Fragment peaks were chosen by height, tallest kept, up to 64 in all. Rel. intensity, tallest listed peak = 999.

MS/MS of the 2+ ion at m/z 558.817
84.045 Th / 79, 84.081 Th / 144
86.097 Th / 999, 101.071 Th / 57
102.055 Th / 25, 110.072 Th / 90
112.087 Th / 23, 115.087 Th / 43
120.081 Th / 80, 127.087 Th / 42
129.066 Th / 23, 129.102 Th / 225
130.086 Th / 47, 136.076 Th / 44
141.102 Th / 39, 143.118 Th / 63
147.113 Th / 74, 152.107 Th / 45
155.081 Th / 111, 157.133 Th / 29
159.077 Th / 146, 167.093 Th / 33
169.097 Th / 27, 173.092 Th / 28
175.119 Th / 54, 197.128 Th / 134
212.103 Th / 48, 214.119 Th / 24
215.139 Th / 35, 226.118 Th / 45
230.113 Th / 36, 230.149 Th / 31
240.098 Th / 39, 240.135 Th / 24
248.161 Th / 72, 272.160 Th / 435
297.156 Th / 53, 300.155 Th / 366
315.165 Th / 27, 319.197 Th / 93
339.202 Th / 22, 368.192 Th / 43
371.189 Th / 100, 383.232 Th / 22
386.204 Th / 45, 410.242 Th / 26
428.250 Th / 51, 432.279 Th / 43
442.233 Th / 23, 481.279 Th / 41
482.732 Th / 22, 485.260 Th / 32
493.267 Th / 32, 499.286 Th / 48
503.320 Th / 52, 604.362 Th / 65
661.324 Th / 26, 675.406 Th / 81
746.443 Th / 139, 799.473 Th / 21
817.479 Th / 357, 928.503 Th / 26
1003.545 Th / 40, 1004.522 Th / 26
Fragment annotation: 84.081: immonium K-NH3, 86.097: immonium L/I, 129.102: y1-H2O, 130.086: y1-NH3, 147.113: y1, 155.081: internal AT-H2O, 173.092: internal AT, 214.119: internal AAA, 230.149: y2-H2O, 248.161: y2, 272.160: a2, 300.155: b2, 315.165: internal AAAT, 319.197: y3, 371.189: b3, 432.279: y4, 442.233: b4, 493.267: y10-H2O++, 503.320: y5, 604.362: y6, 675.406: y7, 746.443: y8, 799.473: y9-H2O, 817.479: y9, 1003.545: y10
Peptide matches:
- LE(cam)AAATALATK: 80%
- (cam)-LEAAATALATK: 5%
From protein: Large ribosomal subunit protein uL4 (Rpl4, Q9D8E6) | Protein positions: 354-364

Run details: The sample under study is from Mus musculus. Conditions of this sample: strain: C57BL/6; material: forebrain; time: postnatal day 0; genotype: wild type; treatment: Ythdf2 antibody pull-down; extract: co-immunoprecipitation, in-gel digest. The digest was prepared with trypsin. Instrument used: Q Exactive Plus. Fragmentation used: HCD.